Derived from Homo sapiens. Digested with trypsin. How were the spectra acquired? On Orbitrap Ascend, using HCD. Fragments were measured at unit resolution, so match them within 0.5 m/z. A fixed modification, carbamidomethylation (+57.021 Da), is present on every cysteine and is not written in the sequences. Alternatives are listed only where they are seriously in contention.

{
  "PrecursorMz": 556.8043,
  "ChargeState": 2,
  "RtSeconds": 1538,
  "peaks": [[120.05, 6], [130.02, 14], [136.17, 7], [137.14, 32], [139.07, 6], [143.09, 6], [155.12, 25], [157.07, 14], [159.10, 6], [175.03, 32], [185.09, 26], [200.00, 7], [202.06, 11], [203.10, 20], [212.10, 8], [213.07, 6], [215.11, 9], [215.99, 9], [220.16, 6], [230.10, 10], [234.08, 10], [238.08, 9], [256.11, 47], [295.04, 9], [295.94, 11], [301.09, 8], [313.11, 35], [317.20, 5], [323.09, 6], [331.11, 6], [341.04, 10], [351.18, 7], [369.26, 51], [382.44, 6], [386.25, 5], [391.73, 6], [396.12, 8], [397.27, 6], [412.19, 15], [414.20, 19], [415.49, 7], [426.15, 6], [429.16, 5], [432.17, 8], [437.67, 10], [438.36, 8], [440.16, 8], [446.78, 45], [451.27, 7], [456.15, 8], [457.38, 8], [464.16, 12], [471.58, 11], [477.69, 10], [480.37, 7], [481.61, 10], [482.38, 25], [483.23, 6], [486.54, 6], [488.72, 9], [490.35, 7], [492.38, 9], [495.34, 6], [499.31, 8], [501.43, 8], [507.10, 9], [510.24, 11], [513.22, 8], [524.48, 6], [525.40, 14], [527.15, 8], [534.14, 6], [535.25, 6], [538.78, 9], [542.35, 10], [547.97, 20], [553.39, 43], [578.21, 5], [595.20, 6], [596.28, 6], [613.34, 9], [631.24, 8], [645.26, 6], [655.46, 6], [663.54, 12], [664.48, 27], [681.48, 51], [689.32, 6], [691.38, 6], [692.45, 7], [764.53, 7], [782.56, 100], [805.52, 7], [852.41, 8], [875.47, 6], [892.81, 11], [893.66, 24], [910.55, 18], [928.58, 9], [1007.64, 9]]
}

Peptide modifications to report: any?
Yes, list a heavy SILAC label on K10.

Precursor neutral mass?
1111.594 Da. Working: subtract the proton mass 1.00728 from the m/z, then multiply by 2.

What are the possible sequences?
  DSQTQAILTK[Label:13C(6)15N(2)] (99%)

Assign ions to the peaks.
137.14 → y1-H2O
155.12 → y1
175.03 → a2
185.09 → b2-H2O
203.10 → b2
256.11 → y2
313.11 → b3-H2O
331.11 → b3
351.18 → y3-H2O
369.26 → y3
391.73 → y7^2+
414.20 → b4-H2O
432.17 → b4
446.78 → y8-H2O^2+
482.38 → y4
483.23 → y4 iso1
499.31 → y9^2+
547.97 → prec-H2O^2+
553.39 → y5
613.34 → b6-H2O
631.24 → b6
681.48 → y6
764.53 → y7-H2O
782.56 → y7
910.55 → y8

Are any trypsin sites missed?
Missed sites: 0.

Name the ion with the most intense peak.
The identity of the m/z 782.56 peak is y7: the last 7 residues (TQAILTK), charge 1+.